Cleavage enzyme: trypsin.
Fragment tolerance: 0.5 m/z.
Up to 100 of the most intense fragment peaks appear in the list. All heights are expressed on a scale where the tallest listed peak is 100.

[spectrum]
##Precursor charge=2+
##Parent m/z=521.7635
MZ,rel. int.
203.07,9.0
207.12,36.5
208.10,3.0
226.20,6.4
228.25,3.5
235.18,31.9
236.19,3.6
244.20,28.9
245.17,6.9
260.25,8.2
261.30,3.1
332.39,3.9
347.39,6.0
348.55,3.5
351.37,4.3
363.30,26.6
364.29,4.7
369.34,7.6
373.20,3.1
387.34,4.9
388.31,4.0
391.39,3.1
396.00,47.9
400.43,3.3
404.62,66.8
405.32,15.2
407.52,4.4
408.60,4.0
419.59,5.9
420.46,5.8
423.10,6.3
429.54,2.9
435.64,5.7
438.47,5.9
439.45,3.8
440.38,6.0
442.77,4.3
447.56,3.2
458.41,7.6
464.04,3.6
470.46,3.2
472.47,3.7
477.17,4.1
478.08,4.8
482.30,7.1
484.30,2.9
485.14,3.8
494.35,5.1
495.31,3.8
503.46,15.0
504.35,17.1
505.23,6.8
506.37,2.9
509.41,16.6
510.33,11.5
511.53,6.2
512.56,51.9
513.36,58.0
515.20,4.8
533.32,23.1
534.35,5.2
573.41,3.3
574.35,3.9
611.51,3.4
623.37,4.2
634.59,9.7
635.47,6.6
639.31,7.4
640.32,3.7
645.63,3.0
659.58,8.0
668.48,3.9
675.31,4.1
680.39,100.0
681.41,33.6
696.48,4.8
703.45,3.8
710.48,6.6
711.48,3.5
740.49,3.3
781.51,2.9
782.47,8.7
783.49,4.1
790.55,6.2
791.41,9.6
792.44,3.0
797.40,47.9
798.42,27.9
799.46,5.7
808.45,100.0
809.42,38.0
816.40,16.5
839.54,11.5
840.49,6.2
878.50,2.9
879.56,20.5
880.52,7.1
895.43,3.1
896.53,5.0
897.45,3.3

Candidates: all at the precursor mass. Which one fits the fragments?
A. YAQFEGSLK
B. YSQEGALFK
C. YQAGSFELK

Answer: A
Tally of matched b and y ions: 16 for A, 7 for B and 9 for C.

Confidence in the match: 0.99
Peaks accounted for:
y2	260.25
y3	347.39
y5	533.32
y6	680.39
y7	808.45
y8	879.56
b2	235.18
b3	363.30
b4	510.33
b5	639.31
b8	896.53
y4-NH3	387.34
y7-NH3	791.41
b8-H2O	878.50
a2	207.12
parent-H2O 2+	512.56
b3 13C	364.29
y5 13C	534.35
b5 13C	640.32
y6 13C	681.41
y7-NH3 13C	792.44
y7 13C	809.42
y8 13C	880.52
b8 13C	897.45